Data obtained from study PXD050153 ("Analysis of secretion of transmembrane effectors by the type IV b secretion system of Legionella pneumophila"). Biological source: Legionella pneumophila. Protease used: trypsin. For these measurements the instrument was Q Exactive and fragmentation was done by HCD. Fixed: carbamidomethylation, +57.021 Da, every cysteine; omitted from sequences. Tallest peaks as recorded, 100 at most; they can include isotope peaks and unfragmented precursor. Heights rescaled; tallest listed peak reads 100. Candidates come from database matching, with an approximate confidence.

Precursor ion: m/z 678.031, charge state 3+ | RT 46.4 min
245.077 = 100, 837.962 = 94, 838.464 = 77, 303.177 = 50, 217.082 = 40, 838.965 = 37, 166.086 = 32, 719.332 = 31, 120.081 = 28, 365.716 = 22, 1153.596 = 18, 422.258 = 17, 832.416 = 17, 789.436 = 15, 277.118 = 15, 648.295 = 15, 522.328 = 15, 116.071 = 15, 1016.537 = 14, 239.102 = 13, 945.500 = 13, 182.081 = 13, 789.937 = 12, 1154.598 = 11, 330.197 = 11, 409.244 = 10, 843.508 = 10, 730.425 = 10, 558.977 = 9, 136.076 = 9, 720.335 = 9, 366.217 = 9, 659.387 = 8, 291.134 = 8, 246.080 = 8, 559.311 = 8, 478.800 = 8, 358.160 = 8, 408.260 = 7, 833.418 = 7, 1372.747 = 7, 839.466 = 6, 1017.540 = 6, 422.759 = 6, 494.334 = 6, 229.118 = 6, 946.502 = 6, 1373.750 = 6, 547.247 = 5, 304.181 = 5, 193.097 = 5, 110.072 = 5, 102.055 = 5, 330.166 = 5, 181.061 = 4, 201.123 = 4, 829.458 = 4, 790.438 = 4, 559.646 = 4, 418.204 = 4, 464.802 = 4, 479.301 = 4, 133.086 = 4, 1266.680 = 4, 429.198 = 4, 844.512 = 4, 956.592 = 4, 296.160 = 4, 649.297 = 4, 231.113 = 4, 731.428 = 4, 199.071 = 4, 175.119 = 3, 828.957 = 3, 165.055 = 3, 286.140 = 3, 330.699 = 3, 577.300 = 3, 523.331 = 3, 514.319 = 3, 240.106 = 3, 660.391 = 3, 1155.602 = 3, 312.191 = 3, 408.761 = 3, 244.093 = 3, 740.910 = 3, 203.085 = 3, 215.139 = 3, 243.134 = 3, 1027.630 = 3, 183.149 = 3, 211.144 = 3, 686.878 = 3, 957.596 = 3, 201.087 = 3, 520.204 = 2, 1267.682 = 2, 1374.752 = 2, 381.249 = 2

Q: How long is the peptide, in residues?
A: 18 residues in total.

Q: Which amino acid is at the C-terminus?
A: R, that is, arginine.

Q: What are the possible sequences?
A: DEIPPTLIHALIATEDQR 0.99

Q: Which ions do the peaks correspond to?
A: 245.077 = b2 | 837.962 = y15^2 | 838.464 = y15^2 isotope | 303.177 = y2 | 217.082 = a2 | 838.965 = y15^2 2nd isotope | 719.332 = y6 | 1153.596 = y10 | 832.416 = y7 | 789.436 = y14^2 | 648.295 = y5 | 522.328 = internal PPTLI | 1016.537 = b9 | 945.500 = y8 | 789.937 = y14^2 isotope | 1154.598 = y10 isotope | 409.244 = internal IPPT | 558.977 = y15^3 | 720.335 = y6 isotope | 659.387 = internal PPTLIH | 246.080 = b2 isotope | 559.311 = y15^3 isotope | 358.160 = b3 | 833.418 = y7 isotope | 839.466 = y15^2 3rd isotope | 1017.540 = b9 isotope | 946.502 = y8 isotope | 547.247 = y4 | 304.181 = y2 isotope | 110.072 = immonium H | 102.055 = immonium E | 330.166 = a3 | 829.458 = y15-H2O^2 isotope | 790.438 = y14^2 2nd isotope | 559.646 = y15^3 2nd isotope | 418.204 = y3 | 1266.680 = y11 | 296.160 = internal PPT | 649.297 = y5 isotope | 175.119 = y1 | 828.957 = y15-H2O^2 | 577.300 = y10^2 | 523.331 = internal PPTLI isotope | 660.391 = internal PPTLIH isotope | 1155.602 = y10 2nd isotope | 312.191 = internal PTL | 244.093 = internal DQ | 740.910 = y13^2 | 215.139 = internal TL | 243.134 = internal EI | 183.149 = internal IP-CO | 211.144 = internal IP | 1267.682 = y11 isotope